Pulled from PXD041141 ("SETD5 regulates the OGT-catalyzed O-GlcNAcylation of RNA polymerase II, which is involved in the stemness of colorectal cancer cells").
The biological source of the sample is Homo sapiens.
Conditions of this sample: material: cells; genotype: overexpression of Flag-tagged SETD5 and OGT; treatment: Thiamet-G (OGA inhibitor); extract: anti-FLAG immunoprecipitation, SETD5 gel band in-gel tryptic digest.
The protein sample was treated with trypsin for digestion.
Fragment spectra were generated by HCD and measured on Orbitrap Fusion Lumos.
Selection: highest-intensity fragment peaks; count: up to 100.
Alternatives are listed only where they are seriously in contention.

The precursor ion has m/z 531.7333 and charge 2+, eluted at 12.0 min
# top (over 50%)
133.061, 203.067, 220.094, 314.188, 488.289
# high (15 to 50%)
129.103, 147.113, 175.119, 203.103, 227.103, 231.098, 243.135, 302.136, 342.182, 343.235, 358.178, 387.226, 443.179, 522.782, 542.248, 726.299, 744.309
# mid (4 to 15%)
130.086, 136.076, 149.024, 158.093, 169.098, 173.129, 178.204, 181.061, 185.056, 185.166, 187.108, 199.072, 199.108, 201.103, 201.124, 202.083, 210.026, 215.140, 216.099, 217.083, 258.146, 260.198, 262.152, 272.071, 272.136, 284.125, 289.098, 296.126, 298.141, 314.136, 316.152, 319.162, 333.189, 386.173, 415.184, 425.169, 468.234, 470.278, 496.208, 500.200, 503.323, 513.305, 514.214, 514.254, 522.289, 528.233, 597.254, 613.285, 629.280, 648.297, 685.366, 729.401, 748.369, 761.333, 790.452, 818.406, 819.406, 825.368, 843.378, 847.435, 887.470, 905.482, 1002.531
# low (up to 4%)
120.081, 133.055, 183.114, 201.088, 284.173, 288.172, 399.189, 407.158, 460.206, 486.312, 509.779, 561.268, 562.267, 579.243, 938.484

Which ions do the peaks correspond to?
[(133.061, "y1"), (202.083, "y2-H2O"), (203.067, "y2-NH3"), (203.103, "a2"), (220.094, "y2"), (231.098, "b2"), (284.125, "b3-H2O"), (296.126, "PES-H2O internal"), (298.141, "EAP internal"), (302.136, "b3"), (314.136, "PES internal"), (316.152, "SEV internal"), (319.162, "y3"), (399.189, "b4"), (443.179, "PESE internal"), (528.233, "b5"), (542.248, "PESEV internal"), (597.254, "b6-H2O"), (629.280, "PESEVS internal"), (726.299, "b7-H2O"), (744.309, "b7"), (761.333, "y7"), (825.368, "b8-H2O"), (843.378, "b8")]

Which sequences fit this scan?
TEAPESEVSN (confidence 99%)

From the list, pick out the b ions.
b2, b3, b4, b5, b7 and b8.